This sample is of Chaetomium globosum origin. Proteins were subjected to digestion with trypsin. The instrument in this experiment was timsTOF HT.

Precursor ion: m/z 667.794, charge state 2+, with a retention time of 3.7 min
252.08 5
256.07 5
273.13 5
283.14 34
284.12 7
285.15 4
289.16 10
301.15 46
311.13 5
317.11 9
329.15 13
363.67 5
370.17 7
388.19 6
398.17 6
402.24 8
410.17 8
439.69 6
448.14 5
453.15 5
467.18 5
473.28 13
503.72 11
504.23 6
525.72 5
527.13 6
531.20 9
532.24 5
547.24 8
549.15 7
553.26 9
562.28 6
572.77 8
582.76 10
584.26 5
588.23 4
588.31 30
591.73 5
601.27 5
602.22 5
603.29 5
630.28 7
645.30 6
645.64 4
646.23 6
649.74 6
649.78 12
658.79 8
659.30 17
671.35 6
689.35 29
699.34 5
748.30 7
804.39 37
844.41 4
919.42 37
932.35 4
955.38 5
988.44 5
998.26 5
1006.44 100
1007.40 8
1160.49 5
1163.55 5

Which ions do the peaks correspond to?
289.16,y2 +NR
402.24,y3 +I
473.28,y4 +A
588.31,y5 +D
689.35,y6 +T
804.39,y7 +D
919.42,y8 +D
1006.44,y9 +S
503.72,y9^2
553.26,y10^2 +V
329.15,b4
531.20,b6 +SD
646.23,b7 +D
671.35,y6-H2O
988.44,y9-H2O
572.77,y11-H2O^2
630.28,y12-H2O^2
311.13,b4-H2O
398.17,b5-H2O
301.15,a4
658.79,parent-H2O^2

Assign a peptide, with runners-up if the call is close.
GDGVSDDTDAINR
Estimated probability: 99%
Next best: none found

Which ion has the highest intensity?
m/z 1006.44 is labelled y9, which refers to the last 9 residues (SDDTDAINR), charge 1+.

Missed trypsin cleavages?
Missed cleavages: none.

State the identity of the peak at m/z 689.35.
The ion observed at m/z 689.35 is y6. It represents the last 6 residues (TDAINR), charge 1+.

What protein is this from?
Rhamnogalacturonase A/B/Epimerase-like pectate lyase domain-containing protein (CHGG_09462, Q2GRE2), residues 234 to 246.